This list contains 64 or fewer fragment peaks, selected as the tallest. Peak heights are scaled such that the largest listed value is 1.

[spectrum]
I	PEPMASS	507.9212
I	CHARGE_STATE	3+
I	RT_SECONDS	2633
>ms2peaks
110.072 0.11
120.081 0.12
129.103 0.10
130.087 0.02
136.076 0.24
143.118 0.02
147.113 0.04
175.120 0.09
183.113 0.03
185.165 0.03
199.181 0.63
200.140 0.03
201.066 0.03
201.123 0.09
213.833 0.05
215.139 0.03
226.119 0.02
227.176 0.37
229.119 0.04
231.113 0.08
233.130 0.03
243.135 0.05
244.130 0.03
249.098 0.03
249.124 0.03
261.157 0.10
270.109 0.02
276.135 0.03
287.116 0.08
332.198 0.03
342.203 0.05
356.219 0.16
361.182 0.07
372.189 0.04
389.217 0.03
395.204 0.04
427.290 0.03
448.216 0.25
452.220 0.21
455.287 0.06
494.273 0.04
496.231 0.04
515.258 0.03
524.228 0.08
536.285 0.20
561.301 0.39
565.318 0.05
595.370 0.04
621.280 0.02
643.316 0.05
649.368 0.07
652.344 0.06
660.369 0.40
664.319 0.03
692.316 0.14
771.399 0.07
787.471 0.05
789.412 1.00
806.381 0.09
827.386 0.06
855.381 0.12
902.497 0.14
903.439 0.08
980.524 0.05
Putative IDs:
* EFQHPAYIFQNK | confident, 99%
Elemental formula: C72H100N18O19
Calculated monoisotopic mass: 1520.7412 Da
Error: +0.4 ppm
Intensity explained: 23%
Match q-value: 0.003
Cleavage: one end was not made by the enzyme
Residues the ladder does not order: E1-H4, P5-Y7
Peak annotations:
- 147.113: y1 +K
- 261.157: y2 +N
- 389.217: y3 +Q
- 536.285: y4 +F
- 649.368: y5 +I
- 980.524: y8 +PAY
- 129.103: y1-H2O
- 130.087: y1-NH3
- 244.130: y2-NH3
- 372.189: y3-NH3
- 524.228: b4-H2O
- 621.280: b5-H2O
- 692.316: b6-H2O
- 855.381: b7-H2O
- 249.124: a2
- 110.072: imm. H
- 120.081: imm. F
- 136.076: imm. Y

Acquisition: Organism(s): Danio rerio. Conditions of this sample: material: gastrointestinal tract. The enzyme used for digestion was trypsin. The instrument in this experiment was Q Exactive HF; ions were fragmented by HCD.